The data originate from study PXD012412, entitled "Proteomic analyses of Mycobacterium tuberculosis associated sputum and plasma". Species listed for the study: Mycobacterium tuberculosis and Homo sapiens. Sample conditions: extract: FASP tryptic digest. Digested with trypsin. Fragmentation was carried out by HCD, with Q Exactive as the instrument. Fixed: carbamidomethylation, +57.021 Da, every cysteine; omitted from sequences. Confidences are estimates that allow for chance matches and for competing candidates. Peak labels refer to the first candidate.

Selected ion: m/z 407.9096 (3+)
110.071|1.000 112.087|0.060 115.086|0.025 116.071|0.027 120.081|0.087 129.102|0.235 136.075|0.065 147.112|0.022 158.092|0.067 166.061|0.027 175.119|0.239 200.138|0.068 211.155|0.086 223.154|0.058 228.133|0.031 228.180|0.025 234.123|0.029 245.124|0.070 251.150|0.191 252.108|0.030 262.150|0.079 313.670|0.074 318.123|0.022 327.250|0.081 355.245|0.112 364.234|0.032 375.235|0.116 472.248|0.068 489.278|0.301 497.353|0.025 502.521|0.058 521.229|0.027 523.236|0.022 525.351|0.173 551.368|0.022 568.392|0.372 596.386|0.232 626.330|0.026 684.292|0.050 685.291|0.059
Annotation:
- 175.119: y1 +R
- 262.150: y2 +S
- 375.235: y3 +L
- 489.278: y4 +N
- 626.330: y5 +H
- 313.670: y5(2+)
- 355.245: b3 +RVV
- 525.351: b5 +LG
- 596.386: b6 +A
- 158.092: y1-NH3
- 245.124: y2-NH3
- 472.248: y4-NH3
- 120.081: b2-NH3(2+)
- 228.180: a2
- 327.250: a3
- 497.353: a5
- 568.392: a6
- 200.138: internal NL-CO
- 228.133: internal NL
- 252.108: internal HN
- 110.071: imm. H
- 112.087: imm. R-NH3
ID: RVVLGAHNLSR
Confidence: secure
Modified residues: none; Chemical formula: C52H92N20O14; Precursor mass error: -2.6 ppm; Cleavages seen: 7 of 10; Observed mass: 1220.707 Da